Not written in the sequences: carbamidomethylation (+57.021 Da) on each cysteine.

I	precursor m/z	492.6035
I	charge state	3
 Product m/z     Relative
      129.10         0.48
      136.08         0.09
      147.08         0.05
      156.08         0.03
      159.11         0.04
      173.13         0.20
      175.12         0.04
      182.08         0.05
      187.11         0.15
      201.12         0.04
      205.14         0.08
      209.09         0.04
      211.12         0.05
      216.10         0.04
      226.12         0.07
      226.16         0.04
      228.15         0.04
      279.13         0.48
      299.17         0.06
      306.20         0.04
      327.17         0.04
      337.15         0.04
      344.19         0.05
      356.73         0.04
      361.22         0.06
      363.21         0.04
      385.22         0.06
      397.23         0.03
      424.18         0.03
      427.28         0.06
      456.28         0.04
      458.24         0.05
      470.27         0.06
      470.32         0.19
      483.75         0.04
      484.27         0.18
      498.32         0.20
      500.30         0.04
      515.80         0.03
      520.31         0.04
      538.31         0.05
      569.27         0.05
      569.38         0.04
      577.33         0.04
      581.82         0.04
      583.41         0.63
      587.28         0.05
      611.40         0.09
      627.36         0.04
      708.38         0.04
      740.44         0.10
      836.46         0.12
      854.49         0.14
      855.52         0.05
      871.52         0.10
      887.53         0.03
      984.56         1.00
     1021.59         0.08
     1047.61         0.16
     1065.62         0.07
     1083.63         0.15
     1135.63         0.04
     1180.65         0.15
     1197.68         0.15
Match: ARKAAIENKTNPY, 0.99
Mods: none
Elemental formula: C64H106N20O20
Monoisotopic mass: 1474.7892 Da
Mass error: -0.4 ppm
Share of listed intensity explained: 42%
Cleavages seen: 9 of 12
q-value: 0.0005
Protein: NADH-ubiquinone oxidoreductase 75 kDa subunit, mitochondrial (nuo-5, Q9N4Y8)
Protein positions: 708-720
Species: Caenorhabditis elegans
Fragment annotation: 136.08 is Y immonium, 182.08 is y1, 205.14 is b4-H2O^2, 211.12 is b2-NH3, 228.15 is b2, 279.13 is y2, 306.20 is b6^2, 344.19 is internal NKT, 427.28 is b4, 458.24 is internal NKTN, 470.32 is a5, 498.32 is b5, 583.41 is a6, 611.40 is b6, 740.44 is b7, 854.49 is b8, 1065.62 is b10-H2O, 1083.63 is b10, 1180.65 is b11-NH3, 1197.68 is b11

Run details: The biological material was derived from Caenorhabditis elegans. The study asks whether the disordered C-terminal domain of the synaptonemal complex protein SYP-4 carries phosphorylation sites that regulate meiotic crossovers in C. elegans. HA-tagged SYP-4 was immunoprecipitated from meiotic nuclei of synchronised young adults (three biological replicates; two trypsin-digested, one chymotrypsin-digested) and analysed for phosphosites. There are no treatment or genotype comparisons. The sample: strain: syp-4::ha(ie29); gfp::cosa-1(meIs8); genotype: HA-tagged SYP-4, GFP-tagged COSA-1; material: meiotic nuclei from germline; time: young adult (48 hours after L1); medium: peptone-enriched nematode growth medium with E. coli OP50; treatment: bait: anti-HA antibody (SYP-4::HA); extract: anti-HA immunoprecipitation, in-gel digestion. Protease: chymotrypsin.